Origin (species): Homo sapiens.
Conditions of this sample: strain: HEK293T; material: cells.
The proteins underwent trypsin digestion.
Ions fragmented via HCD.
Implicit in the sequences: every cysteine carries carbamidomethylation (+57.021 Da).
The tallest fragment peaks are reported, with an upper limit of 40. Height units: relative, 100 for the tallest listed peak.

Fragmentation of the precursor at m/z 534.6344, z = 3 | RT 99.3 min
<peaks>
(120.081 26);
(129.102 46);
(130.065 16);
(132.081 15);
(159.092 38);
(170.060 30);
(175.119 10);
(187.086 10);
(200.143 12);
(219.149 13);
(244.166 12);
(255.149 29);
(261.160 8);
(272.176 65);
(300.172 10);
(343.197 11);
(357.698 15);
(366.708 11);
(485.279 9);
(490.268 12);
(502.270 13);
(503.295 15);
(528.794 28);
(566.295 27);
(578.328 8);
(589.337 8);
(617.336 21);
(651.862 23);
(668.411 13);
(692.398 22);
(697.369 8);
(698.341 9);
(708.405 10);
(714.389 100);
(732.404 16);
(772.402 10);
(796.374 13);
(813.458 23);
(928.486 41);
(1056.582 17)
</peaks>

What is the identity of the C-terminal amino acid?
Residue: arginine (R).

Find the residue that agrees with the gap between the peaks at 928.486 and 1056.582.
Observed 128.096, residue mass 128.095, matched to lysine (K).

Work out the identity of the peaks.
imm F = 120.081 | imm W = 159.092 | y1 = 175.119 | int. IF = 261.160 | a2 = 272.176 | b2 = 300.172 | int. VKD = 343.197 | y6++ = 357.698 | y4-H2O = 485.279 | int. FVKD = 490.268 | y4 = 503.295 | y9++ = 528.794 | y10++ = 578.328 | y5 = 617.336 | y11++ = 651.862 | y6-NH3 = 697.369 | y12++ = 708.405 | y6 = 714.389 | b6-NH3 = 772.402 | y7 = 813.458 | y8 = 928.486 | y9 = 1056.582

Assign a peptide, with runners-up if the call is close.
WIFVKDVPNSQLR
Match confidence: 0.99

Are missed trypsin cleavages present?
Yes, 1; the enzyme did not cut after K5.

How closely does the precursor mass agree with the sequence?
Using the theoretical m/z of 534.6315, one obtains an error of +5.5 ppm.